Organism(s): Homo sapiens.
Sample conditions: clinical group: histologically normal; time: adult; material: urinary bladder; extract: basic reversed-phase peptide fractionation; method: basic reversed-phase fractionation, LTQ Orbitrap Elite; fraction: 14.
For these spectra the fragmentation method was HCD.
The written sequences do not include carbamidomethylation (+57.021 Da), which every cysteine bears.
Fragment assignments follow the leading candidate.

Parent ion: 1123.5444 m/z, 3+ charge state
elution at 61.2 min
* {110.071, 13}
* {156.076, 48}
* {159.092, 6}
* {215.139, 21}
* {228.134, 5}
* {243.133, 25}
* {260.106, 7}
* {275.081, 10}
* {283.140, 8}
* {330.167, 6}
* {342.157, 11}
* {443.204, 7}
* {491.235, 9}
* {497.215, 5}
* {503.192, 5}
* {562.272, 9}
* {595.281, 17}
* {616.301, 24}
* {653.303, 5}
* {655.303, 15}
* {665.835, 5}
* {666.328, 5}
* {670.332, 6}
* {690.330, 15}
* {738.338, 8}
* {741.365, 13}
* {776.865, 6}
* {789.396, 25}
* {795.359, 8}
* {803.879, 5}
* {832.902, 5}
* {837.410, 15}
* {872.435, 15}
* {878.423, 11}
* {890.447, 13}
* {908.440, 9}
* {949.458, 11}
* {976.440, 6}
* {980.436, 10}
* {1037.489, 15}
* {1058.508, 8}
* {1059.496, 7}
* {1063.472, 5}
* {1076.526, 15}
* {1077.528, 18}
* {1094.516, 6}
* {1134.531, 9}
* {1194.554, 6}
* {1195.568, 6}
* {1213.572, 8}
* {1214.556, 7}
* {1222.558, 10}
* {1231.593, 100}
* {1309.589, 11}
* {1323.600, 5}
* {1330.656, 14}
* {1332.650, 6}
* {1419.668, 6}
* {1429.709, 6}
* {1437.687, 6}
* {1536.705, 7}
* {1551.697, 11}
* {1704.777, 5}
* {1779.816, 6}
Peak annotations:
1231.593	y11
156.076	y1
243.133	b2
616.301	y11(2+)
215.139	a2
1077.528	y9
595.281	internal PSSSHV
1037.489	b10
837.410	b8
1330.656	y12
741.365	y6
890.447	b9-H2O
110.071	H immonium
949.458	y8
342.157	y2
878.423	y7
1222.558	b12
275.081	internal NC
562.272	internal PGQAHA
1134.531	y10
491.235	internal PGQAH
908.440	b9
283.140	internal PGQ
738.338	b7
1213.572	y11-H2O
260.106	internal CV
443.204	y3
1214.556	y11-NH3
1059.496	y9-H2O
330.167	internal TLD
670.332	y5
1419.668	b14-NH3
159.092	W immonium
1429.709	y13
1094.516	b11
665.835	y12(2+)
1323.600	b13
653.303	y5-NH3
832.902	b16(2+)
228.134	internal LN
503.192	internal DLNC
First choice: IEPSSSHVAEGQTLDLNCVVPGQAHAQVTWH at M+1 (prob. 0.85)
Matched intensity: 72%
Bond coverage: 21 of 30
Organism: Homo sapiens
Neutral mass: 3367.611 Da (M+1 peak)